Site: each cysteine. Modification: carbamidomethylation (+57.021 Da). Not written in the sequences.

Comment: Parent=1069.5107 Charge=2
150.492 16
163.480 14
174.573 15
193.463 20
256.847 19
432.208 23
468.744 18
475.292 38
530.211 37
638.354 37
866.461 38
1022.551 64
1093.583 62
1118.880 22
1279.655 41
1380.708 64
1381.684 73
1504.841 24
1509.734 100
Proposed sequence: VADDEVETGEAGVDIYNLTK 0.90
PTMs: none | Molecular formula: C91H144N22O37 | Calculated mass: 2137.0063 Da | Bonds covered: 9 of 19 | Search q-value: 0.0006 | Source protein: DNA-directed RNA polymerase subunit beta (rpoB, Q51561) | Organism: Pseudomonas aeruginosa
Peak annotations: 475.29 -> y4, 638.35 -> y5, 866.46 -> y7, 1022.55 -> y9, 1093.58 -> y10, 1279.66 -> y12, 1380.71 -> y13, 1509.73 -> y14, 530.21 -> b5

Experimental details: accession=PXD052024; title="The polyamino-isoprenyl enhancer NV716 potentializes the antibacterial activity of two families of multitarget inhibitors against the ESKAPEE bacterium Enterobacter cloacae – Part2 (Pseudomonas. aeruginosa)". Source organism: Pseudomonas aeruginosa BWHPSA046. Sample conditions: strain: PAO1; material: total cell lysate; extract: streptavidin enrichment of desthiobiotin-clicked proteins. Enzyme: trypsin. Spectrometer: Q Exactive Plus. These are deconvoluted peaks, so an ion of higher charge, the precursor included, can appear at its 1+ m/z.